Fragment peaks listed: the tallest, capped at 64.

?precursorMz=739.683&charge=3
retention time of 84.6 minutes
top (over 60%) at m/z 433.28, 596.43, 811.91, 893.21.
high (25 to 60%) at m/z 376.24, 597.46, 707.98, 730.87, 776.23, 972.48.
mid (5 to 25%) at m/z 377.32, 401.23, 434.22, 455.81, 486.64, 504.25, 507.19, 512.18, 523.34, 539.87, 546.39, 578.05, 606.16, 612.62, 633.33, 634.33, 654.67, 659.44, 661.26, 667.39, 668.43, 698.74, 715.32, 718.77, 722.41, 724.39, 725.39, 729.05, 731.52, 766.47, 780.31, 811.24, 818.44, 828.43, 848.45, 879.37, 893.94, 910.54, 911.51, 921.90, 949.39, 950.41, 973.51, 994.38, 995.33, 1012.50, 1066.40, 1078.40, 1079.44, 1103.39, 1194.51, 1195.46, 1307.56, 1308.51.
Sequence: ADQQYEC[+57.0215]VAEIGEGAYGK[+229.1629] - 99%
Molecular formula: C92[13C]4H146N23[15N]O34S; Calculated monoisotopic mass: 2216.0259 Da; Share of listed intensity explained: 44%; Bond coverage: 9 of 17; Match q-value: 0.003; Source protein: Cyclin-dependent kinase 6 (CDK6, Q00534); Location: 9-26; Protein's organism: Homo sapiens; Precursor neutral mass: 2216.027 Da
Peak labels: y1 (376.24); y1 13C (377.32); y2 (433.28); y2 13C (434.22); y7++ (455.81); y3 (596.43); y3 13C (597.46); b5 (606.16); y10++ (612.62); y4 (667.39); y5 (724.39); y5 13C (725.39); b14++ (776.23); b15++ (811.24); b16++ (893.21); y7 (910.54); b8 (994.38); b10 (1194.51); b11 (1307.56)

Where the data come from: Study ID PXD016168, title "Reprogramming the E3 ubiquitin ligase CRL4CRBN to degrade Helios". This one is from Homo sapiens. Sample conditions: run type: fraction series; strain: Jurkat; material: cells; health: T-cell acute lymphoblastic leukemia cell line; time: 4 hours; tmt channels: vehicle (DMSO) x3, ALV1 1 µM, ALV2 1 µM; fraction: 2. Digestion enzyme: trypsin. Fragmentation was carried out by CID, with Orbitrap Fusion Lumos as the instrument. Expect fragment mass errors of up to 0.5 m/z.